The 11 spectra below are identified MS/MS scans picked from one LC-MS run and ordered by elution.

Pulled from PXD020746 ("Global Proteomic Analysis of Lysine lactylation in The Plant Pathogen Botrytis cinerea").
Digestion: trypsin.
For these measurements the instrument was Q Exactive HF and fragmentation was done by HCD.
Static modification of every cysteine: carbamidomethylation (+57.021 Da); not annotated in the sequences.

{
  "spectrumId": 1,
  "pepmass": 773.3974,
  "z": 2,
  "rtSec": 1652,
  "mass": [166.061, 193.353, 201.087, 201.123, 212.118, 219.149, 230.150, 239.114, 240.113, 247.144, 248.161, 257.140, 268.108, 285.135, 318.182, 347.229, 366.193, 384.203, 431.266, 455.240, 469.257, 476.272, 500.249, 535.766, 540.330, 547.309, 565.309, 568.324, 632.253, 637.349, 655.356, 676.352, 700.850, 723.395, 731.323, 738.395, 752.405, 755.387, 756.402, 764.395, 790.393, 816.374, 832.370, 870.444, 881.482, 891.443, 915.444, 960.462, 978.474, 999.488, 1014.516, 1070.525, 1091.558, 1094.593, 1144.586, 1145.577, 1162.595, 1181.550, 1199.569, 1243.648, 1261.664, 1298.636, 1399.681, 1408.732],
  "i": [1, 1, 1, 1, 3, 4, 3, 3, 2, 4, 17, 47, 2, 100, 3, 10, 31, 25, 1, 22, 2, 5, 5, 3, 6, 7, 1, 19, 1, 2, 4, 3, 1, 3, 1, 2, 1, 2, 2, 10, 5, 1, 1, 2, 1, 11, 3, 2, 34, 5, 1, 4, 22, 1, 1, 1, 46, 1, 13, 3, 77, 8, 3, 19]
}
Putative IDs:
1. HFVALSTNEAEVTK: 99%
Peak assignments:
248.161 y2
347.229 y3
476.272 y4
547.309 y5
676.352 y6
790.393 y7
891.443 y8
978.474 y9
1091.558 y10
1162.595 y11
1261.664 y12
1408.732 y13
285.135 b2
384.203 b3
455.240 b4
568.324 b5
655.356 b6
756.402 b7
870.444 b8
999.488 b9
500.249 b9^2+
1070.525 b10
535.766 b10^2+
1199.569 b11
1298.636 b12
1399.681 b13
230.150 y2-H2O
960.462 y9-H2O
1144.586 y11-H2O
1145.577 y11-NH3
1243.648 y12-H2O
366.193 b3-H2O
637.349 b6-H2O
738.395 b7-H2O
1181.550 b11-H2O
257.140 a2
540.330 a5
764.395 precursor-H2O^2+
201.087 internal EA
201.123 internal LS
219.149 internal FV-CO
247.144 internal FV
318.182 internal FVA
431.266 internal FVAL

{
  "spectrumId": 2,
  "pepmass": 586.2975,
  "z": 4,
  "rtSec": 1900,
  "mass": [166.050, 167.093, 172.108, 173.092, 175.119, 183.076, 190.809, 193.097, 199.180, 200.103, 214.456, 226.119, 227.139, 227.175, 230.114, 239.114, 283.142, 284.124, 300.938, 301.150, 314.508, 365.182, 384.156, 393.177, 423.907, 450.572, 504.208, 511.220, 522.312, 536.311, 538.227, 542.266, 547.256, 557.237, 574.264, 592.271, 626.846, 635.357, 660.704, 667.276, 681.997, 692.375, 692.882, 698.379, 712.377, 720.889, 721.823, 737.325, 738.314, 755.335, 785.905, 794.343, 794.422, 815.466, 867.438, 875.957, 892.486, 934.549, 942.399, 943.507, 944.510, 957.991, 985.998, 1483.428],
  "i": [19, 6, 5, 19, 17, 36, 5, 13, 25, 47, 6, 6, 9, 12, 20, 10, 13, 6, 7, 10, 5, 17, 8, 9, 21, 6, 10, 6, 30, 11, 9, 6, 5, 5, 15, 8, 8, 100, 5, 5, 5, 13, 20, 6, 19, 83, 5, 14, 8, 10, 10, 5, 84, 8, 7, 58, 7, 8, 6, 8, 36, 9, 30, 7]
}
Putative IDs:
1. AQTAGYYFGNPELRPNKPYR: 99%
Peak assignments:
175.119 y1
522.312 y8^2+
635.357 y10^2+
423.907 y10^3+
692.375 y11^2+
720.889 y12^2+
794.422 y13^2+
875.957 y14^2+
985.998 y16^2+
200.103 b2
301.150 b3
592.271 b6
755.335 b7
626.846 y10-NH3^2+
712.377 y12-NH3^2+
785.905 y13-NH3^2+
867.438 y14-NH3^2+
183.076 b2-NH3
283.142 b3-H2O
284.124 b3-NH3
574.264 b6-H2O
737.325 b7-H2O
738.314 b7-NH3
942.399 b9-NH3
172.108 a2
173.092 internal TA
230.114 internal QT
384.156 internal GYY
393.177 internal TAGY
692.882 y11^2+ isotope

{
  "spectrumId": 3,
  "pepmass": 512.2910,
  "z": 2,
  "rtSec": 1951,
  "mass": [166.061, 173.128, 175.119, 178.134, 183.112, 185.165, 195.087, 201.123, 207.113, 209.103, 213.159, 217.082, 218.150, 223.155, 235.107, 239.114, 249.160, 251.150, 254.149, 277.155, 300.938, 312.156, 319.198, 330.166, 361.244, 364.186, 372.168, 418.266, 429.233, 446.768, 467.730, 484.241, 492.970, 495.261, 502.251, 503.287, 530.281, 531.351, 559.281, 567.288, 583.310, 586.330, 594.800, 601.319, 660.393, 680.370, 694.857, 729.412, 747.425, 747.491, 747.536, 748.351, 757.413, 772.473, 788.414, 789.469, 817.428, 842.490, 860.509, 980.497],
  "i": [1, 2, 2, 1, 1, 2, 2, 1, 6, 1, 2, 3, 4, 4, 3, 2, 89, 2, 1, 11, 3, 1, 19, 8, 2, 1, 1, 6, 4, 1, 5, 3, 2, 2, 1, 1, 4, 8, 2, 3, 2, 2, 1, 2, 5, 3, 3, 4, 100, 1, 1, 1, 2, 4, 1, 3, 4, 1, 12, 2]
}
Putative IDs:
1. YISELVTAK: 99%
Peak assignments:
218.150 y2
319.198 y3
418.266 y4
531.351 y5
660.393 y6
747.425 y7
860.509 y8
277.155 b2
364.186 b3
201.123 y2-NH3
729.412 y7-H2O
788.414 b7-H2O
249.160 a2
503.287 precursor-H2O^2+
185.165 internal LV-CO
213.159 internal LV
217.082 internal SE
312.156 internal ISE-H2O
330.166 internal ISE
429.233 internal SELV

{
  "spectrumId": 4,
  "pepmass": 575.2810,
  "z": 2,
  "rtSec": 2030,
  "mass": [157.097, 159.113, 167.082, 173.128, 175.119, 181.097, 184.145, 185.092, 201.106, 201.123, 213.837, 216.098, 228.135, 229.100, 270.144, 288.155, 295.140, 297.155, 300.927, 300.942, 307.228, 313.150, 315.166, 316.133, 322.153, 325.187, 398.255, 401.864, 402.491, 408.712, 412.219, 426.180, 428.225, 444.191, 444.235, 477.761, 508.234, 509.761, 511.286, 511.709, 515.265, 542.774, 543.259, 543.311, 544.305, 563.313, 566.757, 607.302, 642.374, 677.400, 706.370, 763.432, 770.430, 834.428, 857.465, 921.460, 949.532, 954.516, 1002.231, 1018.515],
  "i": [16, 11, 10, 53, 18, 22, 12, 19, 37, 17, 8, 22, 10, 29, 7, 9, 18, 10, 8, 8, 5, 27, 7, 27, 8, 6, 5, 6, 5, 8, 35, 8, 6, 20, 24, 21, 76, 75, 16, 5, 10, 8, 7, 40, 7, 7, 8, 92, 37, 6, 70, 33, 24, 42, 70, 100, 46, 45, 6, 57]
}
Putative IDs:
1. MPSQVVWM[Oxidation]R: 99%
Peak assignments:
175.119 y1
322.153 y2
508.234 y3
607.302 y4
706.370 y5
834.428 y6
921.460 y7
1018.515 y8
509.761 y8^2+
229.100 b2
316.133 b3
444.191 b4
543.259 b5
444.235 y3-CH4SO
642.374 y5-CH4SO
770.430 y6-CH4SO
857.465 y7-CH4SO
954.516 y8-CH4SO
477.761 y8-CH4SO^2+
426.180 b4-H2O
201.106 a2
515.265 a5
157.097 internal PS-CO
167.082 internal PS-H2O
185.092 internal PS
216.098 internal SQ
228.135 internal QV
295.140 internal PSQ-H2O
297.155 internal SQV-H2O
313.150 internal PSQ
315.166 internal SQV
412.219 internal PSQV
511.286 internal PSQVV

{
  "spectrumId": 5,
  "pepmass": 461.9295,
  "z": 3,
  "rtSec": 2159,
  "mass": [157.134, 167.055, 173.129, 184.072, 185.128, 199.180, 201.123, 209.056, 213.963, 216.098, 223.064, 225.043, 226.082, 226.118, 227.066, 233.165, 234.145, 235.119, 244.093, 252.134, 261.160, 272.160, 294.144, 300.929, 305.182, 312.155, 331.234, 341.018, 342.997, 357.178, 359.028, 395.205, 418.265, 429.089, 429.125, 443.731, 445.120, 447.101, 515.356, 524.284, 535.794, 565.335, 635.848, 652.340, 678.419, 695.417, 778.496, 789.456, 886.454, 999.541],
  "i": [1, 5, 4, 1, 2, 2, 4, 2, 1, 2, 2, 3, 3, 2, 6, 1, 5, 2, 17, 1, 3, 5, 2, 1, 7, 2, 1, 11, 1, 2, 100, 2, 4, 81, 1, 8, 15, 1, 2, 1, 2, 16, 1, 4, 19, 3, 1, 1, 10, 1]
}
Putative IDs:
1. LSLALPHQSVYR: 90%
Peak assignments:
524.284 y4
652.340 y5
395.205 y6^2+
886.454 y7
443.731 y7^2+
999.541 y8
535.794 y9^2+
635.848 y11^2+
201.123 b2
173.129 a2

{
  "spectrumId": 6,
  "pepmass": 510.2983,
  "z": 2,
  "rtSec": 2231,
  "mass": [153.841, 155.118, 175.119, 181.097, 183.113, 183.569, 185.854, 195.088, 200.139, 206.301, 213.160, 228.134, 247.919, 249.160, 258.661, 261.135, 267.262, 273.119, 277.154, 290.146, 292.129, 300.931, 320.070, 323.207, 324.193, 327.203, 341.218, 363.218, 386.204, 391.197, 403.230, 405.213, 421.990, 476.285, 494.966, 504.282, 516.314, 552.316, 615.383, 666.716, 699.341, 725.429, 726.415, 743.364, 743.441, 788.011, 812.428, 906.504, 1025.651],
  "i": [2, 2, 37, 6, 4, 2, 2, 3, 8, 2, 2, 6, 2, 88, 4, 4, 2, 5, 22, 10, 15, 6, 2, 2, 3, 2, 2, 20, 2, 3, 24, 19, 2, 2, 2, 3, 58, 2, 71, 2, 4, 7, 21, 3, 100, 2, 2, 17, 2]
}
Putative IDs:
1. LYQVIIDR: 99%
Peak assignments:
175.119 y1
290.146 y2
403.230 y3
516.314 y4
258.661 y4^2+
615.383 y5
743.441 y6
906.504 y7
277.154 b2
405.213 b3
504.282 b4
273.119 y2-NH3
386.204 y3-NH3
725.429 y6-H2O
726.415 y6-NH3
363.218 y6-H2O^2+
249.160 a2
476.285 a4
200.139 internal QV-CO
213.160 internal VI
228.134 internal QV
292.129 internal YQ
341.218 internal QVI
391.197 internal YQV

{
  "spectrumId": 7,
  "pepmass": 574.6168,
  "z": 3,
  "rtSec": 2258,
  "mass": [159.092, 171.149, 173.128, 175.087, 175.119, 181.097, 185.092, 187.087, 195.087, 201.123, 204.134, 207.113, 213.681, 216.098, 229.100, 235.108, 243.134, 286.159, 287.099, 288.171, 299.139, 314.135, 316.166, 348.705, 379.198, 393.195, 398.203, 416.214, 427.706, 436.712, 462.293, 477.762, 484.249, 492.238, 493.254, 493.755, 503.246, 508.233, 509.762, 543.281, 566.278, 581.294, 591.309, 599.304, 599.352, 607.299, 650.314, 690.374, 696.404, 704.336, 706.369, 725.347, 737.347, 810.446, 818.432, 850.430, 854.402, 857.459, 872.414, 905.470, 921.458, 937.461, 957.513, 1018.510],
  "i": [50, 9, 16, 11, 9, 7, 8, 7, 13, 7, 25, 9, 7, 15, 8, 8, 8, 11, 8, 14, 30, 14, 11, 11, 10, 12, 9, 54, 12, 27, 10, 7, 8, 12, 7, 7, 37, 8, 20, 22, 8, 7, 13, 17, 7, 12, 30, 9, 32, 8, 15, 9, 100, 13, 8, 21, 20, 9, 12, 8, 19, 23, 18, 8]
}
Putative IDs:
1. GHHGPIWSISFSPDGK: 99%
Peak assignments:
204.134 y2
416.214 y4
503.246 y5
650.314 y6
737.347 y7
850.430 y8
937.461 y9
195.087 b2
599.304 b6
393.195 b7^2+
872.414 b8
436.712 b8^2+
493.254 b9^2+
398.203 y4-H2O
314.135 b3-H2O
581.294 b6-H2O
854.402 b8-H2O
427.706 b8-H2O^2+
484.249 b9-H2O^2+
173.128 internal SI-CO
185.092 internal SP
201.123 internal SI
207.113 internal SF-CO
235.108 internal SF
159.092 Imm-W
493.755 b9^2+ isotope
Likely co-fragmented peptide: MPSQVVWM[Oxidation]R, charge 2, m/z 575.28; its peaks: y1 175.119, b2 229.100, y3 508.233, y4 607.299, y5 706.369, y7 921.458, y8 1018.510

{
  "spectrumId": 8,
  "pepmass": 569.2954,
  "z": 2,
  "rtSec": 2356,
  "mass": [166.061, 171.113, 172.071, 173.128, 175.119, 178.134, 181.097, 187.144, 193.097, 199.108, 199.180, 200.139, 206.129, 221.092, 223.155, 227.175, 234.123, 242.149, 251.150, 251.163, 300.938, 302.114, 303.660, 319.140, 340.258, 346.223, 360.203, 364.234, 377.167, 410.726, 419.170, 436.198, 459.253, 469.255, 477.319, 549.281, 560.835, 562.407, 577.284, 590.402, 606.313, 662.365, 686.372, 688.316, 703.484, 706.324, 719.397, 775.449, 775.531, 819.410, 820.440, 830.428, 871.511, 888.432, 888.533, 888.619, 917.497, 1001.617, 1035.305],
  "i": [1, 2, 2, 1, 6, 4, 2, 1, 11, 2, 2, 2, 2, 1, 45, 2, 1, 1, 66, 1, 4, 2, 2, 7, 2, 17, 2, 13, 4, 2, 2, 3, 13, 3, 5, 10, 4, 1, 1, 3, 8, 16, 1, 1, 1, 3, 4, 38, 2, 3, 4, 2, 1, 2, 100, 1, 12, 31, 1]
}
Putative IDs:
1. GYPTIHFFR: 90%
Peak assignments:
175.119 y1
469.255 y3
606.313 y4
303.660 y4^2+
719.397 y5
360.203 y5^2+
820.440 y6
410.726 y6^2+
917.497 y7
459.253 y7^2+
221.092 b2
193.097 a2
Likely co-fragmented peptide: HLILILCTR, charge 2, m/z 569.84; its peaks: b2 251.150, b3 364.234, y3 436.198, b4 477.319, y4 549.281, b5 590.402, y5 662.365, b6 703.484, y6 775.449, y7 888.533, y8 1001.617

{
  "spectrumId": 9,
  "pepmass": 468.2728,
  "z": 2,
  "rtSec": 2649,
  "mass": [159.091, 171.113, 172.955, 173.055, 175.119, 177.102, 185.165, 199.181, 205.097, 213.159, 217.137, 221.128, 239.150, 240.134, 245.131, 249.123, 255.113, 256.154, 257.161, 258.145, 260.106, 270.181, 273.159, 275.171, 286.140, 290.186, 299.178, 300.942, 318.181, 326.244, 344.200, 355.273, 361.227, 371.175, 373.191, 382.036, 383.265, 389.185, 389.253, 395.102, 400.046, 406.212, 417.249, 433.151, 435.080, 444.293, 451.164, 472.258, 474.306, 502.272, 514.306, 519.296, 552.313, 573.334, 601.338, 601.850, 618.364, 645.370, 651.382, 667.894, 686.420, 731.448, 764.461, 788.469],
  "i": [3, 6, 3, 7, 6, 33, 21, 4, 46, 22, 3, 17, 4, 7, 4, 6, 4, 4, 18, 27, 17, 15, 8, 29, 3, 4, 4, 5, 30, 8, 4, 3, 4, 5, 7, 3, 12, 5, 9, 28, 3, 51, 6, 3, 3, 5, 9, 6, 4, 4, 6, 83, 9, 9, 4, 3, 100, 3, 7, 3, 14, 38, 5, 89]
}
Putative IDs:
1. FGIVLMQK: 99%
Peak assignments:
275.171 y2
406.212 y3
519.296 y4
618.364 y5
731.448 y6
788.469 y7
205.097 b2
318.181 b3
417.249 b4
257.161 y2-H2O
258.145 y2-NH3
389.185 y3-NH3
502.272 y4-NH3
601.338 y5-NH3
177.102 a2
290.186 a3
389.253 a4
171.113 internal GI
185.165 internal IV-CO
213.159 internal IV
217.137 internal LM-CO
245.131 internal LM
260.106 internal MQ
270.181 internal GIV
326.244 internal IVL
344.200 internal VLM
373.191 internal LMQ
383.265 internal GIVL
472.258 internal VLMQ

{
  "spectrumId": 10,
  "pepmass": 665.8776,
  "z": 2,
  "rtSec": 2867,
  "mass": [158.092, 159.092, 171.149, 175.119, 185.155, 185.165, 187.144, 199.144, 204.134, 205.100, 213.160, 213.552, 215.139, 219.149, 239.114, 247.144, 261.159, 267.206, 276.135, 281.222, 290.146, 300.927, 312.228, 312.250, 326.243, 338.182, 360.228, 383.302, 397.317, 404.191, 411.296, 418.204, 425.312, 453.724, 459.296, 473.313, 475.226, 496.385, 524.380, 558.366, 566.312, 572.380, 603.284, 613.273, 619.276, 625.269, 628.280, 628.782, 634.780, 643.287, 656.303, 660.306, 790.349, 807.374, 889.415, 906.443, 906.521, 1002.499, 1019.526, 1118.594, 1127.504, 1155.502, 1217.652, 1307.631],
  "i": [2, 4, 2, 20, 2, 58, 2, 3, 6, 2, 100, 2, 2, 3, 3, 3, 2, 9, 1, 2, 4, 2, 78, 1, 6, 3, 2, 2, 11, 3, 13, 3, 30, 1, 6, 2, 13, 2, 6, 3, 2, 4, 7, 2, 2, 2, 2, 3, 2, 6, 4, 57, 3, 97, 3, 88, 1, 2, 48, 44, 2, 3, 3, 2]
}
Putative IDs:
1. IVVIVFGQGQDR: 99%
Peak assignments:
175.119 y1
290.146 y2
418.204 y3
475.226 y4
603.284 y5
660.306 y6
807.374 y7
404.191 y7^2+
906.443 y8
453.724 y8^2+
1019.526 y9
1118.594 y10
1217.652 y11
213.160 b2
312.228 b3
425.312 b4
524.380 b5
158.092 y1-NH3
790.349 y7-NH3
889.415 y8-NH3
1002.499 y9-NH3
185.165 a2
397.317 a4
496.385 a5
171.149 internal VV-CO
199.144 internal VV
219.149 internal VF-CO
247.144 internal VF
360.228 internal IVF
411.296 internal VVIV
459.296 internal VIVF

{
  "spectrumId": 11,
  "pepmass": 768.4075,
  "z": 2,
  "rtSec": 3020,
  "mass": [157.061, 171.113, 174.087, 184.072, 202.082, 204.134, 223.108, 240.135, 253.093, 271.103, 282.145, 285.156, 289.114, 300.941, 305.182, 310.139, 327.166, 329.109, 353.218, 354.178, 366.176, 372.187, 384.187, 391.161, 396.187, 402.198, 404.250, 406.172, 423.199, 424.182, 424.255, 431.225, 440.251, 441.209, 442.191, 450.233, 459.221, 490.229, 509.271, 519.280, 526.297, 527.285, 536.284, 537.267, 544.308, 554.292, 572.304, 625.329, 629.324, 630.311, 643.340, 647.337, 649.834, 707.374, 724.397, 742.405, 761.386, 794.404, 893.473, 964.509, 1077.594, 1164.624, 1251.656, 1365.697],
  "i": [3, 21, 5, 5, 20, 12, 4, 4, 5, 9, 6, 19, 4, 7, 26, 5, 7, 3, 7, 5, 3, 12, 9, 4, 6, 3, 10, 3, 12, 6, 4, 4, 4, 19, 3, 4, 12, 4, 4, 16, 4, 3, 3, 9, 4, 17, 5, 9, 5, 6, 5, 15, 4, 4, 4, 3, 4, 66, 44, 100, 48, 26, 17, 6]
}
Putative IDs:
1. GINSSIAVFQDVTGK: 99%
Peak assignments:
204.134 y2
305.182 y3
404.250 y4
519.280 y5
647.337 y6
794.404 y7
893.473 y8
964.509 y9
1077.594 y10
1164.624 y11
1251.656 y12
1365.697 y13
171.113 b2
285.156 b3
372.187 b4
459.221 b5
572.304 b6
643.340 b7
742.405 b8
629.324 y6-H2O
630.311 y6-NH3
354.178 b4-H2O
441.209 b5-H2O
442.191 b5-NH3
554.292 b6-H2O
625.329 b7-H2O
724.397 b8-H2O
431.225 a5
544.308 a6
174.087 internal NS-CO
184.072 internal NS-H2O
202.082 internal NS
271.103 internal NSS-H2O
289.114 internal NSS
391.161 internal FQD
402.198 internal INSS
490.229 internal VFQD